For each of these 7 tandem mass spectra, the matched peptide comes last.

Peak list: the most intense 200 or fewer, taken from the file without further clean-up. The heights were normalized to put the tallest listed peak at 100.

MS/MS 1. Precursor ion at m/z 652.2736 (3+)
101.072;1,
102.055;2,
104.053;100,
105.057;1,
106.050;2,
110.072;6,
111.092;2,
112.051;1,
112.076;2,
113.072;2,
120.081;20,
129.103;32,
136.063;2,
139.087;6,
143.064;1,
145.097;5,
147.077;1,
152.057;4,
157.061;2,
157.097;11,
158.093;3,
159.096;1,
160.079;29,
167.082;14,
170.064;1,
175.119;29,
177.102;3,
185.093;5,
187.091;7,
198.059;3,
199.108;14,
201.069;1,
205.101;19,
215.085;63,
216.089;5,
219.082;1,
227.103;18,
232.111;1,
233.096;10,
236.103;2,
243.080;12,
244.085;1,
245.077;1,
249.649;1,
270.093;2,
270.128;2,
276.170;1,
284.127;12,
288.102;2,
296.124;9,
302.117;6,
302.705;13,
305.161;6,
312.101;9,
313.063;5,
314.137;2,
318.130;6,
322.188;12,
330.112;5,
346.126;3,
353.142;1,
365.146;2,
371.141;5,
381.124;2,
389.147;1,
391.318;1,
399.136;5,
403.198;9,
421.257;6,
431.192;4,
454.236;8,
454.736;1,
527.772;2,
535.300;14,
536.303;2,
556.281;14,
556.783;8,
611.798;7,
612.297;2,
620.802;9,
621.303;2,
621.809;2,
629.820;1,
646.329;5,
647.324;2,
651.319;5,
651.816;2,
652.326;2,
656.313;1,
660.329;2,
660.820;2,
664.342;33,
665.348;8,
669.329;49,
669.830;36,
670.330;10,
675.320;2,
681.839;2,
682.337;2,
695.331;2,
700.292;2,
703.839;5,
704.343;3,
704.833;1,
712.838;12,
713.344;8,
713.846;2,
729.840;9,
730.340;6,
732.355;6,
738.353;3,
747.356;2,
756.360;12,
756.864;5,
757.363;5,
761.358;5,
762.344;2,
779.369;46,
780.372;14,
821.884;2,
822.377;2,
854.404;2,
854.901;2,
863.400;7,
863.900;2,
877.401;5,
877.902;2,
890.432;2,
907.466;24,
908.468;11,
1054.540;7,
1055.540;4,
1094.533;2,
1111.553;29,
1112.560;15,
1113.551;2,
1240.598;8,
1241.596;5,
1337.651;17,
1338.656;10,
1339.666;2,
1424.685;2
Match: MT[+79.9663]MSSPEGFKDENVFR
Reliability: strong, 85%
Alternatives: MTMSS[+79.9663]PEGFKDENVFR, very weak, 10%
Source protein: glucokinase (NCU00575, Q7SF75)
Protein's organism: Neurospora crassa
Ions assigned (top candidate): {"175.12": "y1", "322.19": "y2", "421.26": "y3", "535.30": "y4", "664.34": "y5", "779.37": "y6", "907.47": "y7", "454.24": "y7 2+", "1054.54": "y8", "527.77": "y8 2+", "1111.55": "y9", "556.28": "y9 2+", "1240.60": "y10", "620.80": "y10 2+", "1337.65": "y11", "669.33": "y11 2+", "1424.69": "y12", "756.36": "y13 2+", "821.88": "y14 2+", "313.06": "b2", "158.09": "y1-NH3", "305.16": "y2-NH3", "646.33": "y5-H2O", "761.36": "y6-H2O", "762.34": "y6-NH3", "890.43": "y7-NH3", "1094.53": "y9-NH3", "611.80": "y10-H2O 2+", "660.33": "y11-H2O 2+", "660.82": "y11-NH3 2+", "703.84": "y12-H2O 2+", "747.36": "y13-H2O 2+", "863.40": "y15-H3PO4 2+", "215.09": "b2-H3PO4", "346.13": "b3-H3PO4", "157.10": "internal SP-CO", "167.08": "internal SP-H2O", "185.09": "internal SP", "199.11": "internal PE-CO", "201.07": "internal MS-H2O", "219.08": "internal MS", "227.10": "internal PE", "245.08": "internal DE", "276.17": "internal FK", "284.13": "internal PEG", "296.12": "internal SPE-H2O", "314.14": "internal SPE", "431.19": "internal PEGF", "102.06": "immonium E", "104.05": "immonium M", "120.08": "immonium F", "105.06": "immonium M isotope", "216.09": "b2-H3PO4 isotope", "454.74": "y7 2+ isotope", "536.30": "y4 isotope", "556.78": "y9 2+ isotope", "612.30": "y10-H2O 2+ isotope", "621.30": "y10 2+ isotope", "621.81": "y10 2+ 2nd isotope", "665.35": "y5 isotope", "669.83": "y11 2+ isotope", "670.33": "y11 2+ 2nd isotope", "704.34": "y12-H2O 2+ isotope", "756.86": "y13 2+ isotope", "757.36": "y13 2+ 2nd isotope", "780.37": "y6 isotope", "863.90": "y15-H3PO4 2+ isotope", "908.47": "y7 isotope", "1055.54": "y8 isotope", "1112.56": "y9 isotope", "1241.60": "y10 isotope", "1338.66": "y11 isotope", "1339.67": "y11 2nd isotope"}

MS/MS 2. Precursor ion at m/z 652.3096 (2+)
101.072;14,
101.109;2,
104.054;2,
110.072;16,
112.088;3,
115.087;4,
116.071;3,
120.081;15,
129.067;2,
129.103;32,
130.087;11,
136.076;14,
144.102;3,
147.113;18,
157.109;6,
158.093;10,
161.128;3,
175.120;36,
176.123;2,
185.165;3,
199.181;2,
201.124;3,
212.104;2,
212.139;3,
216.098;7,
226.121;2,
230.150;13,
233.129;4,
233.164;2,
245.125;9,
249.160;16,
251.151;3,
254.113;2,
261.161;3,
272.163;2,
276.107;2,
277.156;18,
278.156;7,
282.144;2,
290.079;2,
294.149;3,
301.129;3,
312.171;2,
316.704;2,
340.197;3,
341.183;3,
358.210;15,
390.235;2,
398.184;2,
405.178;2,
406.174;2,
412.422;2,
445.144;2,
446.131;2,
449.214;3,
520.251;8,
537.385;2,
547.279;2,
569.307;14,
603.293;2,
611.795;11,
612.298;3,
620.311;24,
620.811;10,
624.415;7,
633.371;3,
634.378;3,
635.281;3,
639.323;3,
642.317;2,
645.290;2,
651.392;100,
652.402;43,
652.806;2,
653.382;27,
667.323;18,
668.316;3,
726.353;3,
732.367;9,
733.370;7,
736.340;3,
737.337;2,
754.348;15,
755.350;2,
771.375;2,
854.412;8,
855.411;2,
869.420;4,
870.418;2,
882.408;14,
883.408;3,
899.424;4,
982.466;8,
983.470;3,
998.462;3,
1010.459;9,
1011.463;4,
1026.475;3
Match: RYEAFSQQM[+15.9949]K
Reliability: very strong, 99%
Source protein: Cell division control protein Cdc48 (NCU00018, U9W4Q2)
Protein's organism: Neurospora crassa
Ions assigned: {"147.11": "y1", "294.15": "y2", "449.21": "b3", "520.25": "b4", "667.32": "b5", "754.35": "b6", "882.41": "b7", "1010.46": "b8", "129.10": "y1-H2O", "130.09": "y1-NH3", "230.15": "y2-CH4SO", "358.21": "y3-CH4SO", "405.18": "y3-NH3", "736.34": "b6-H2O", "639.32": "a5", "726.35": "a6", "854.41": "a7", "620.31": "p-CH4SO 2+", "101.07": "immonium Q", "104.05": "immonium M", "112.09": "immonium R-NH3", "120.08": "immonium F", "136.08": "immonium Y", "620.81": "p-CH4SO 2+ isotope", "737.34": "b6-H2O isotope", "755.35": "b6 isotope", "855.41": "a7 isotope", "883.41": "b7 isotope", "1011.46": "b8 isotope"}

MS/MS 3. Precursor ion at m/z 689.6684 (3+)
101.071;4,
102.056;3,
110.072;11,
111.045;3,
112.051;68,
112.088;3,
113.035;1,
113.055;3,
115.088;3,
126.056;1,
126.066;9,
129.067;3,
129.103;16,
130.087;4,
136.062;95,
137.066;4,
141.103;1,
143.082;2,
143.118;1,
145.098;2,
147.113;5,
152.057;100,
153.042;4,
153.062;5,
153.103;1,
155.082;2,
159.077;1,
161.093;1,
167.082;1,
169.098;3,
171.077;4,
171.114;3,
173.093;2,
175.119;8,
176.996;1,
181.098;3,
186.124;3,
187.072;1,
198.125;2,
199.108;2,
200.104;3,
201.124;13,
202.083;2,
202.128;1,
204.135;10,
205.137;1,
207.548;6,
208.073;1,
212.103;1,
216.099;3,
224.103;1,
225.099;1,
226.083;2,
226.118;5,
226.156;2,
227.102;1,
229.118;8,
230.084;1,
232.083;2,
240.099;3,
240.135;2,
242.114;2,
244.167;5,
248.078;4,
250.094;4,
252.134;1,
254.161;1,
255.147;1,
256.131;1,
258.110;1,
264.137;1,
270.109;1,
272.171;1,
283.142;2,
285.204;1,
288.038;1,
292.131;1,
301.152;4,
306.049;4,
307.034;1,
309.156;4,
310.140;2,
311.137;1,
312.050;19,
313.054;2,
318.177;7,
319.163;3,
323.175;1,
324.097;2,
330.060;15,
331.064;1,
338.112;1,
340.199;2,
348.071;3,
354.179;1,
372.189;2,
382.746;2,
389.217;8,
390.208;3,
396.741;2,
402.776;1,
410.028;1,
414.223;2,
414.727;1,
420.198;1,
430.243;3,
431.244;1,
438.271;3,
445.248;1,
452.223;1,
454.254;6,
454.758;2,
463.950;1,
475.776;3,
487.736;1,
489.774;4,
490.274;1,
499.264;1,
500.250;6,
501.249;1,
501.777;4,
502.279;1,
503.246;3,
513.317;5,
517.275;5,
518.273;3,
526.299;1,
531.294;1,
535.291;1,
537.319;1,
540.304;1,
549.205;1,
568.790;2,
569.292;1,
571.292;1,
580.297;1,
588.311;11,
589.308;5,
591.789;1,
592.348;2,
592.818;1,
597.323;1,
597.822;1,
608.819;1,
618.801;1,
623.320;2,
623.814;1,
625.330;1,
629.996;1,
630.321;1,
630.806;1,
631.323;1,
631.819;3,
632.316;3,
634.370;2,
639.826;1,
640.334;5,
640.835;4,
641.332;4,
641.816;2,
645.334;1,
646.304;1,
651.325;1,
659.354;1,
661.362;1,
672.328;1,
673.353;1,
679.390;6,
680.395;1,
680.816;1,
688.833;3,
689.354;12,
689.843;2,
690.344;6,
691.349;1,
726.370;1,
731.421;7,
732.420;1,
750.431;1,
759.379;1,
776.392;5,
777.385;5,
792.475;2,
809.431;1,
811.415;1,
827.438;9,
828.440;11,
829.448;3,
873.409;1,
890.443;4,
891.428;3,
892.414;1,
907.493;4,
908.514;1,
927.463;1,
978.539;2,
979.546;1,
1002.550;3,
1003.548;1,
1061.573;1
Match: VEKRPS[+79.9663]IDATNSTAQANGK
Reliability: very strong, 99%
Source protein: Telomere silencing protein Zds1 (NCU09860, V5ILL7)
Protein's organism: Neurospora crassa
Ions assigned: {"147.11": "y1", "204.14": "y2", "318.18": "y3", "389.22": "y4", "517.28": "y5", "588.31": "y6", "776.39": "y8", "229.12": "b2", "513.32": "b4", "890.44": "b7", "503.25": "b8 2+", "646.30": "b11 2+", "129.10": "y1-H2O", "130.09": "y1-NH3", "186.12": "y2-H2O", "301.15": "y3-NH3", "372.19": "y4-NH3", "500.25": "y5-NH3", "571.29": "y6-NH3", "672.33": "y7-NH3", "487.74": "y10-NH3 2+", "679.39": "b6-H3PO4", "340.20": "b6-H3PO4 2+", "792.48": "b7-H3PO4", "396.74": "b7-H3PO4 2+", "907.49": "b8-H3PO4", "454.25": "b8-H3PO4 2+", "978.54": "b9-H3PO4", "489.77": "b9-H3PO4 2+", "540.30": "b10-H3PO4 2+", "597.32": "b11-H3PO4 2+", "680.82": "b12-H2O 2+", "201.12": "a2", "101.07": "immonium Q", "102.06": "immonium E", "112.09": "immonium R-NH3", "202.13": "a2 isotope", "205.14": "y2 isotope", "454.76": "b8-H3PO4 2+ isotope", "490.27": "b9-H3PO4 2+ isotope", "501.25": "y5-NH3 isotope", "680.40": "b6-H3PO4 isotope", "979.55": "b9-H3PO4 isotope"}

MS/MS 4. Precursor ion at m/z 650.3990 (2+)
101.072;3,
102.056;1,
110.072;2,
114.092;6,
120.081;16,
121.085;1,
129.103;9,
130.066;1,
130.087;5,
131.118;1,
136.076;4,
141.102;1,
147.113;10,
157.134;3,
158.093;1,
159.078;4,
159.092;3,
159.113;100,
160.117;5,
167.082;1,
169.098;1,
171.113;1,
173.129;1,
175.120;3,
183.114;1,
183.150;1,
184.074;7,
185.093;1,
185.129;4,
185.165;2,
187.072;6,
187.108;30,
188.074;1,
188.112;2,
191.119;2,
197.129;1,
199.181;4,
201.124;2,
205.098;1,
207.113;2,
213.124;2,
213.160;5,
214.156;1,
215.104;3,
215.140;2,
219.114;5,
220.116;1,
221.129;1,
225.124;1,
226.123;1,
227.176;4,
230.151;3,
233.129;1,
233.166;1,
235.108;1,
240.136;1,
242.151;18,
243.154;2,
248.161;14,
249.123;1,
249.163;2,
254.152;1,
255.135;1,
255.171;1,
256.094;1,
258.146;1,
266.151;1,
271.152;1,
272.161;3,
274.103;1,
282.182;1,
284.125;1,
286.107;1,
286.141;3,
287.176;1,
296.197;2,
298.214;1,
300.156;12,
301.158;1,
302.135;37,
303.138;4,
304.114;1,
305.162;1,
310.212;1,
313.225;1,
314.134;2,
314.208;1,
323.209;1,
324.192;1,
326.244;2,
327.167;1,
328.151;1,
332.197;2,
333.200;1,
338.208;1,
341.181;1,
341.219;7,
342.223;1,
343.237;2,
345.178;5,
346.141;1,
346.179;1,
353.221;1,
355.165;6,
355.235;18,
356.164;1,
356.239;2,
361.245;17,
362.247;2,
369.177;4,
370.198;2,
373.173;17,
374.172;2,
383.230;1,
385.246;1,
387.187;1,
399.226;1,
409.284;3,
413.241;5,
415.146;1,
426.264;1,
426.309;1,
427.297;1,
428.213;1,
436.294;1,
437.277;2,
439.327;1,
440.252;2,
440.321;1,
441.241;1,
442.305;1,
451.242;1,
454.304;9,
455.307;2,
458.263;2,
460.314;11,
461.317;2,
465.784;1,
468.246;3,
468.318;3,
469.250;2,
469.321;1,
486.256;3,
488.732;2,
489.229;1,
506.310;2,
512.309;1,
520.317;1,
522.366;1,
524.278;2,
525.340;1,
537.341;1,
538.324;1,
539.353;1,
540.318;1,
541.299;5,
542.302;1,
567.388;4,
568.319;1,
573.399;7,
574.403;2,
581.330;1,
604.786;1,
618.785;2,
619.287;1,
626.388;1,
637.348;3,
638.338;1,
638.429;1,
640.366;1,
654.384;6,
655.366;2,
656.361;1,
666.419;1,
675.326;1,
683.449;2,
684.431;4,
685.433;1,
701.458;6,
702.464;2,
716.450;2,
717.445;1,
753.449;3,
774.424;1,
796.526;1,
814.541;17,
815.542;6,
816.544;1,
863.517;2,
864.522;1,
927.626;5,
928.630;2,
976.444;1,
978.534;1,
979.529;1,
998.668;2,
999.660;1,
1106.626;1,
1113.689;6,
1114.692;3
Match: SVDAILQLVLTK
Reliability: very strong, 99%
Source protein: Translation initiation factor 4E (NCU03717, Q7S7Y2)
Protein's organism: Neurospora crassa
Ions assigned: {"147.11": "y1", "248.16": "y2", "361.25": "y3", "460.31": "y4", "573.40": "y5", "701.46": "y6", "814.54": "y7", "927.63": "y8", "998.67": "y9", "1113.69": "y10", "187.11": "b2", "302.14": "b3", "373.17": "b4", "486.26": "b5", "129.10": "y1-H2O", "130.09": "y1-NH3", "230.15": "y2-H2O", "343.24": "y3-H2O", "442.31": "y4-H2O", "683.45": "y6-H2O", "684.43": "y6-NH3", "796.53": "y7-H2O", "169.10": "b2-H2O", "284.13": "b3-H2O", "355.17": "b4-H2O", "468.25": "b5-H2O", "581.33": "b6-H2O", "159.11": "a2", "345.18": "a4", "458.26": "a5", "157.13": "internal AI-CO", "159.08": "internal DA-CO", "185.13": "internal AI", "185.17": "internal LV-CO", "187.07": "internal DA", "197.13": "internal LT-H2O", "199.18": "internal IL-CO", "213.16": "internal LV", "214.16": "internal LQ-CO", "215.10": "internal VD", "215.14": "internal LT", "227.18": "internal IL", "242.15": "internal LQ", "286.14": "internal VDA", "296.20": "internal VLT-H2O", "298.21": "internal AIL", "300.16": "internal DAI", "314.21": "internal VLT", "326.24": "internal LVL", "341.22": "internal QLV", "355.24": "internal ILQ", "399.23": "internal VDAI", "413.24": "internal DAIL", "454.30": "internal LQLV", "468.32": "internal ILQL", "101.07": "immonium Q", "160.12": "a2 isotope", "188.07": "internal DA isotope", "188.11": "b2 isotope", "243.15": "internal LQ isotope", "249.16": "y2 isotope", "301.16": "internal DAI isotope", "303.14": "b3 isotope", "342.22": "internal QLV isotope", "346.18": "a4 isotope", "356.24": "internal ILQ isotope", "362.25": "y3 isotope", "455.31": "internal LQLV isotope", "461.32": "y4 isotope", "469.25": "b5-H2O isotope", "469.32": "internal ILQL isotope", "574.40": "y5 isotope", "685.43": "y6-NH3 isotope", "702.46": "y6 isotope", "815.54": "y7 isotope", "816.54": "y7 2nd isotope", "928.63": "y8 isotope", "1114.69": "y10 isotope"}

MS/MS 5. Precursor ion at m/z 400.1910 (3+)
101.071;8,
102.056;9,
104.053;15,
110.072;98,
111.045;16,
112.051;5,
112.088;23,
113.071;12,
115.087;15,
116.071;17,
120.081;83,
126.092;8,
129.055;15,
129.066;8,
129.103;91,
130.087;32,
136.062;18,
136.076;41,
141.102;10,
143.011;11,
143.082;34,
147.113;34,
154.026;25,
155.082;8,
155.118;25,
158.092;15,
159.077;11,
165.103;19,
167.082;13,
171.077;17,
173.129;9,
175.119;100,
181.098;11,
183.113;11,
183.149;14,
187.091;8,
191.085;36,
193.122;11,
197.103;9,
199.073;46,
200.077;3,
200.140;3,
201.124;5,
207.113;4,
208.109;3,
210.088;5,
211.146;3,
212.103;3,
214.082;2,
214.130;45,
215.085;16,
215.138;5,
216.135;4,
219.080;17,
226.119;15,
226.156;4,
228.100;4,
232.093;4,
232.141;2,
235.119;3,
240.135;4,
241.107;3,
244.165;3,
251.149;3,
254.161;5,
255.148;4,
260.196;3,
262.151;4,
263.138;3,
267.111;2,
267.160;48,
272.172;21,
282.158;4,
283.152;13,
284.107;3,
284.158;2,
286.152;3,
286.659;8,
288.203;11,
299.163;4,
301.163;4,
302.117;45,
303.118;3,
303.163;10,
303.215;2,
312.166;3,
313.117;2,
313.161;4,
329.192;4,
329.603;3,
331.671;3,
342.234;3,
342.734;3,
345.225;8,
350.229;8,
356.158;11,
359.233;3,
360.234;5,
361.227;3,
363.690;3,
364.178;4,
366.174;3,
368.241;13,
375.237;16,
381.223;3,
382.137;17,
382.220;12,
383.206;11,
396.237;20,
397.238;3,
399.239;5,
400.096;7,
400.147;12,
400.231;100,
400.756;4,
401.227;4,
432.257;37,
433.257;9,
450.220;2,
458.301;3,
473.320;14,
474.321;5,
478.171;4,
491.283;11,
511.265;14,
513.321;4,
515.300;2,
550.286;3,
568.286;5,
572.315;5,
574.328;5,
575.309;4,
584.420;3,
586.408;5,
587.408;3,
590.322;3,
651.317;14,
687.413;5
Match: RGS[+79.9663]LDGTGSIR
Reliability: strong, 90%
Alternatives: RGSLDGT[+79.9663]GSIR, very weak, 10%
Source protein: Uncharacterized protein (NCU06758, Q1K8T1)
Protein's organism: Neurospora crassa
Ions assigned (top candidate): {"175.12": "y1", "288.20": "y2", "375.24": "y3", "432.26": "y4", "590.32": "y6", "214.13": "b2", "158.09": "y1-NH3", "572.32": "y6-H2O", "286.66": "y6-H2O 2+", "197.10": "b2-NH3", "283.15": "b3-H3PO4", "396.24": "b4-H3PO4", "511.27": "b5-H3PO4", "568.29": "b6-H3PO4", "112.09": "immonium R-NH3", "284.16": "b3-H3PO4 isotope", "397.24": "b4-H3PO4 isotope", "433.26": "y4 isotope"}

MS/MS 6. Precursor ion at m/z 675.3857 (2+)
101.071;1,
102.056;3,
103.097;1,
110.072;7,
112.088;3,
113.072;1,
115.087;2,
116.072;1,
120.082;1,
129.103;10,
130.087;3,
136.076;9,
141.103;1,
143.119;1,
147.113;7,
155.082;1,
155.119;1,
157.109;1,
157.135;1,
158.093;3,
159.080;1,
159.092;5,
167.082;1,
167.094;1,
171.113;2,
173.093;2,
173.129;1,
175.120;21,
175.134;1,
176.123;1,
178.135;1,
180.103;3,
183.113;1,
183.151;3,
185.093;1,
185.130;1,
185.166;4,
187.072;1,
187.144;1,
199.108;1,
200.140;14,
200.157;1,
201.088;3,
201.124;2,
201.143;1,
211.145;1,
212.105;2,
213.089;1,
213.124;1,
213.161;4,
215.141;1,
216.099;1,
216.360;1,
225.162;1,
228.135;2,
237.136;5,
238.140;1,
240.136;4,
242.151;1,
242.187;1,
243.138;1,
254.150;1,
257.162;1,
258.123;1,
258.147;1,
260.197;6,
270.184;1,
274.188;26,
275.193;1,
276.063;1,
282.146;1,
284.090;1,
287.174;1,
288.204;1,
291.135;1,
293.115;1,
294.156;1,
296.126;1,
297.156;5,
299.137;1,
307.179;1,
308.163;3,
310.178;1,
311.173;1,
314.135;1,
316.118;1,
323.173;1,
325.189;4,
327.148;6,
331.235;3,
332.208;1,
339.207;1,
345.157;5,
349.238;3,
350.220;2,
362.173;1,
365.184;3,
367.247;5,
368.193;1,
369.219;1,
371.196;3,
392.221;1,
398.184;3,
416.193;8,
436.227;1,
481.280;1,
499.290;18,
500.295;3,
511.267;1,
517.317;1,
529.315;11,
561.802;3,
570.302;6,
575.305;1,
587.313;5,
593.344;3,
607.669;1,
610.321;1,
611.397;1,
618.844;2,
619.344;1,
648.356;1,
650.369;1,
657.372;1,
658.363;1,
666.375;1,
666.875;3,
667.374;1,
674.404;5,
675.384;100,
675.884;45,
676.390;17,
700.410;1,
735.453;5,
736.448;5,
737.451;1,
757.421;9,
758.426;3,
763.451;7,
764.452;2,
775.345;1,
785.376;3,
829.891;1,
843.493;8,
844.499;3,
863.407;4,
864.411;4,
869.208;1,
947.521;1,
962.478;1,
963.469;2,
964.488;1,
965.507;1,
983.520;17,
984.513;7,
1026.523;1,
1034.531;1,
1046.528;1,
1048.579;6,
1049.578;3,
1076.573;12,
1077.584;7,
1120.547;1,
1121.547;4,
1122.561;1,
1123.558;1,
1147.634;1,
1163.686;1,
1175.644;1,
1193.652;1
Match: LPRPEGIPSEVR
Reliability: strong, 90%
Source protein: Carbamoyl phosphate synthase arginine-specific large chain, mitochondrial (arg-3, Q7SH52)
Protein's organism: Neurospora crassa
Ions assigned: {"175.12": "y1", "274.19": "y2", "587.31": "y5", "700.41": "y6", "757.42": "y7", "983.52": "y9", "618.84": "y11 2+", "211.15": "b2", "367.25": "b3", "593.34": "b5", "650.37": "b6", "763.45": "b7", "947.52": "b9", "1076.57": "b10", "1175.64": "b11", "157.11": "y1-H2O", "158.09": "y1-NH3", "257.16": "y2-NH3", "965.51": "y9-H2O", "561.80": "y10-NH3 2+", "610.32": "y11-NH3 2+", "349.24": "b3-H2O", "350.22": "b3-NH3", "183.15": "a2", "735.45": "a7", "1048.58": "a10", "666.38": "p-H2O 2+", "666.88": "p-NH3 2+", "675.38": "p 2+", "296.13": "internal PSE-H2O", "314.14": "internal PSE", "102.06": "immonium E", "112.09": "immonium R-NH3", "176.12": "y1 isotope", "275.19": "y2 isotope", "619.34": "y11 2+ isotope", "667.37": "p-NH3 2+ isotope", "675.88": "p 2+ isotope", "676.39": "p 2+ 2nd isotope", "758.43": "y7 isotope", "764.45": "b7 isotope", "1049.58": "a10 isotope", "1077.58": "b10 isotope"}

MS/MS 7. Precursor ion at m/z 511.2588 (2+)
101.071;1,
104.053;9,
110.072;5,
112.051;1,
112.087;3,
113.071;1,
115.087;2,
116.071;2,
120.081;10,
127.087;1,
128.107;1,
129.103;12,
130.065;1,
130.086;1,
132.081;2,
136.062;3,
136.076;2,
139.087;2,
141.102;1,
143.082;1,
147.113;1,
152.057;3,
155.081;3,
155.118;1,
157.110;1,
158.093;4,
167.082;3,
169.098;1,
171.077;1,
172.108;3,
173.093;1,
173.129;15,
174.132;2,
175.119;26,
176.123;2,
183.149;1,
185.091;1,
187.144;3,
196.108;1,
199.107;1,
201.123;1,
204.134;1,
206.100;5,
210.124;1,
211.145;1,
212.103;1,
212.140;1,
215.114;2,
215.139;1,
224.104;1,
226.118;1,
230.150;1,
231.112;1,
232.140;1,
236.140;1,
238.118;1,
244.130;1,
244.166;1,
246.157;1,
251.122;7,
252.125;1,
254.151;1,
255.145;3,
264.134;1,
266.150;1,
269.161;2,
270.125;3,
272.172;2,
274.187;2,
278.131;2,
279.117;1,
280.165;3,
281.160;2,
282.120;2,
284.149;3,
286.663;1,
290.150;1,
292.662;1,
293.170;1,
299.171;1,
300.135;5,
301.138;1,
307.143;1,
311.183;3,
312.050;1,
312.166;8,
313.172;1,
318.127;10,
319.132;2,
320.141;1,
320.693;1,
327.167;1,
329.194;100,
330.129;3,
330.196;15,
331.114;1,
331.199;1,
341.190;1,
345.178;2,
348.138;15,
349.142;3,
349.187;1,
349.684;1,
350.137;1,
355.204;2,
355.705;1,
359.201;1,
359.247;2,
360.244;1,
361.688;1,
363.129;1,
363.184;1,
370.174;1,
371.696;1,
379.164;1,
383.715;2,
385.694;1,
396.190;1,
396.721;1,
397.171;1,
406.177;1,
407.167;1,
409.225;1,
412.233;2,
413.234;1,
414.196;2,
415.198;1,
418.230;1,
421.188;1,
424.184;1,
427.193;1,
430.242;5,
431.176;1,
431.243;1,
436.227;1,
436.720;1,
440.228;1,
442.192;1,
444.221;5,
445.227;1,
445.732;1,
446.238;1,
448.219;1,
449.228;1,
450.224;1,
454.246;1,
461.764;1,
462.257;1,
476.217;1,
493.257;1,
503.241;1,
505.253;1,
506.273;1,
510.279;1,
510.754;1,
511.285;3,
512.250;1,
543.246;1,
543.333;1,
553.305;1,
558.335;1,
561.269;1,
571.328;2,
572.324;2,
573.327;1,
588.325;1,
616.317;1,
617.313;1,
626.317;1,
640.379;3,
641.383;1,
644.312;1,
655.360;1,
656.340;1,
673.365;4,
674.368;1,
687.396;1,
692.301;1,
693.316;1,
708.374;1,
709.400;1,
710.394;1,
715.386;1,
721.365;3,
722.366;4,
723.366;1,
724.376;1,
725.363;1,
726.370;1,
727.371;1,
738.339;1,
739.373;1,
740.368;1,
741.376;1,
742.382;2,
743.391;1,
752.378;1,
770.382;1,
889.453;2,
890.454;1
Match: LTS[+79.9663]PLASPR
Reliability: strong, 90%
Source protein: DH domain-containing protein (NCU10282, A7UW66)
Protein's organism: Neurospora crassa
Ions assigned: {"175.12": "y1", "272.17": "y2", "359.20": "y3", "430.24": "y4", "640.38": "y6", "320.69": "y6 2+", "215.14": "b2", "157.11": "y1-H2O", "158.09": "y1-NH3", "255.15": "y2-NH3", "341.19": "y3-H2O", "412.23": "y4-H2O", "709.40": "y7-H3PO4", "355.20": "y7-H3PO4 2+", "187.14": "a2", "112.09": "immonium R-NH3", "176.12": "y1 isotope", "355.71": "y7-H3PO4 2+ isotope", "431.24": "y4 isotope", "641.38": "y6 isotope"}

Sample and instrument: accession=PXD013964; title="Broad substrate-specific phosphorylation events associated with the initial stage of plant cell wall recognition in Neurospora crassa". Material from Neurospora crassa was analysed. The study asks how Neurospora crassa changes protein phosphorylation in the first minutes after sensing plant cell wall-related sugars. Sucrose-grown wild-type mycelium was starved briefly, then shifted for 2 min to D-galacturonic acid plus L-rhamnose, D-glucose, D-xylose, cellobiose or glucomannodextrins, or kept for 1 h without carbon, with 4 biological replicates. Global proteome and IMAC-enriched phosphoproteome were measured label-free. Digested with trypsin. Source instrument: Q Exactive.